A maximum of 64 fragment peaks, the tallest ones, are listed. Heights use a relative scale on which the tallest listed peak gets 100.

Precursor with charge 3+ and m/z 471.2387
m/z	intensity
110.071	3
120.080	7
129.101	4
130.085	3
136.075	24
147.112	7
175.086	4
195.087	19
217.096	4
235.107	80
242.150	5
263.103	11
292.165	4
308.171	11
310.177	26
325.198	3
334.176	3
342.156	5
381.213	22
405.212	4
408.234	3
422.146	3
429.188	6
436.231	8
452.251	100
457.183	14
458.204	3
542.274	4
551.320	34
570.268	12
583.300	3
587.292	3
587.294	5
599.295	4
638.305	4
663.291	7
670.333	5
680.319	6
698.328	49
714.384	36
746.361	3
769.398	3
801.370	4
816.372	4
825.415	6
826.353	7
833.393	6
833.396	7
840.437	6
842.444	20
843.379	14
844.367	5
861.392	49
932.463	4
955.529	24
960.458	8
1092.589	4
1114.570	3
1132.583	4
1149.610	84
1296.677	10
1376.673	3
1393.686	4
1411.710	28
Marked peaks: y4 (452.251), y10 (1149.610), a2 (235.107), b7 (861.392), b6 (698.328), y6 (714.384), y5 (551.320), precursor (1411.710), y2 (310.177), y8 (955.529), immonium Y (136.075), y3 (381.213), y7 (842.444), int GH (195.087), b7-H2O (843.379), b4 (457.183), b5 (570.268), int GHI (308.171), b2 (263.103), y11 (1296.677), int GHIQ (436.231), b8 (960.458), a7 (833.396), immonium F (120.080), y1 (147.112), b6-H2O (680.319), a4 (429.188), y7-NH3 (825.415), a6 (670.333), int FGH (342.156), b7-NH3 (844.367), int IQ (242.150), y10-NH3 (1132.583), y1-H2O (129.101), int IQY (405.212), y2-H2O (292.165), a5 (542.274), a8 (932.463), y9 (1092.589), y1-NH3 (130.085), immonium H (110.071), int YVA (334.176)
Match: DFGHIQYVAAYK
Confidence: 0.99
Modified residues: none
Monoisotopic mass: 1410.6932 Da
Bonds covered: 11 of 11
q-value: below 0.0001
Residues the ladder does not order: none

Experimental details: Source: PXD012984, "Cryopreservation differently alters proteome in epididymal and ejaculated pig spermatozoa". Sample organism: Sus scrofa domesticus. Digestion: trypsin. Data acquired on TripleTOF 5600.